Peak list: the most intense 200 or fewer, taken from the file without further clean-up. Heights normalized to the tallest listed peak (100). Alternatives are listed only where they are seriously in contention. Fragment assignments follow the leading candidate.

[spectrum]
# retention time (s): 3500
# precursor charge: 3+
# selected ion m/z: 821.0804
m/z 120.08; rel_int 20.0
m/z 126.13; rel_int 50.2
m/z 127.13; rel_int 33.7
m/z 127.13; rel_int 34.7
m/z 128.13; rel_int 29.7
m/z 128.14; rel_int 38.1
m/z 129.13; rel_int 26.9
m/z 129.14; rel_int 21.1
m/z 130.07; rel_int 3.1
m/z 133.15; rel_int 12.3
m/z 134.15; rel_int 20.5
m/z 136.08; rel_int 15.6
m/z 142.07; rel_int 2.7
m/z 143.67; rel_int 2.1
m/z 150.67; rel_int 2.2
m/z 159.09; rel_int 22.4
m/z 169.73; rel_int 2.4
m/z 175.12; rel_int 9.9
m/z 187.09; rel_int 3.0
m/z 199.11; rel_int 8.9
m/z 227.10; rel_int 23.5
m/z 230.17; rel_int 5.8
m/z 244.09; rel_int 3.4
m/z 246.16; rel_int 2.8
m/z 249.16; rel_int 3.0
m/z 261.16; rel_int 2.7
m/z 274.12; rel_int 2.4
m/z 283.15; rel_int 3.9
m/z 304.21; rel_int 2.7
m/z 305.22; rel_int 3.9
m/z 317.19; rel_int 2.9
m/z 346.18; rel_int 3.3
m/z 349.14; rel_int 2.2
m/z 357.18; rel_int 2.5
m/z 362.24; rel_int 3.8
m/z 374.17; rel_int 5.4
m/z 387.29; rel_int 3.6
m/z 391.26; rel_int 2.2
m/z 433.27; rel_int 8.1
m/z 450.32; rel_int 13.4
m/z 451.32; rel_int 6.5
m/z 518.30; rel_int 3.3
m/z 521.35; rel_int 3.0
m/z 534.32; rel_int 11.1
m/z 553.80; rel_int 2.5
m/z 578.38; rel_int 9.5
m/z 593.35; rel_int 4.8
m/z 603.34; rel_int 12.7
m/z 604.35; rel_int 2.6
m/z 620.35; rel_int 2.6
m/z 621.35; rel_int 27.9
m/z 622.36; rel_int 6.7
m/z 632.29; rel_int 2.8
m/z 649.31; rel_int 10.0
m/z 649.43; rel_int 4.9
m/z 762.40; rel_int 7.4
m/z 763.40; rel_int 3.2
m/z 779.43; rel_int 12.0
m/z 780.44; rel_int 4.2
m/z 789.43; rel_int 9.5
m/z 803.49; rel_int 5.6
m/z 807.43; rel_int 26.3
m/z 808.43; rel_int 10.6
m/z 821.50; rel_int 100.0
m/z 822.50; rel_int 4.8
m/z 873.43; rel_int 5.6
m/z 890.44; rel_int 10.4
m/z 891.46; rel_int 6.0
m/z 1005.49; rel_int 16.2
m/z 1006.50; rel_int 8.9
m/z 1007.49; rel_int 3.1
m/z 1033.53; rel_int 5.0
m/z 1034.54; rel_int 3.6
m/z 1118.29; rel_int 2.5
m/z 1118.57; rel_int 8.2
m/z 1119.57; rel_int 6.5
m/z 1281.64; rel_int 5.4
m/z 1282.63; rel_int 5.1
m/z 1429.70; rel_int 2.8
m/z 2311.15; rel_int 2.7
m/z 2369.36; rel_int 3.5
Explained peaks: 175.12 [y1], 246.16 [y2], 317.19 [y3], 649.31 [y6], 762.40 [y7], 890.44 [y8], 1005.49 [y9], 1118.57 [y10], 1281.64 [y11], 362.24 [b1], 433.27 [b2], 534.32 [b3], 621.35 [b4], 807.43 [b5], 1033.53 [b7], 632.29 [y6-17], 873.43 [y8-17], 603.34 [b4-18], 789.43 [b5-18], 199.11 [int. PE-28], 227.10 [int. PE], 244.09 [int. DQ], 274.12 [int. SW], 357.18 [int. IDQ], 374.17 [int. PEF], 120.08 [Imm-F], 136.08 [Imm-Y], 159.09 [Imm-W], 305.22 [whole tag], 126.13 [reporter ion], 127.13 [reporter ion], 127.13 [reporter ion], 128.13 [reporter ion], 128.14 [reporter ion], 129.13 [reporter ion], 129.14 [reporter ion], 133.15 [reporter ion], 134.15 [reporter ion], 604.35 [b4-18 isotope], 622.36 [b4 isotope], 763.40 [y7 isotope], 1006.50 [y9 isotope], 1034.54 [b7 isotope], 1119.57 [y10 isotope], 1282.63 [y11 isotope]
Best hit: (tmtpro)-GATSWPEFYIDQLNSMAAR
Reliability: 99%
PTMs: a TMTpro tag on the N-terminus
Error: +5.1 ppm
Bond coverage: 15 of 18
Organism: Mus musculus
Neutral mass: 2460.219 Da
Residues whose order the peaks leave open: P6-E7, N14-M16

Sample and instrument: Biological source: Mus musculus. Sample conditions: material: medial prefrontal cortex. The sample was digested using trypsin. What were the spectra measured on? Orbitrap Fusion Lumos.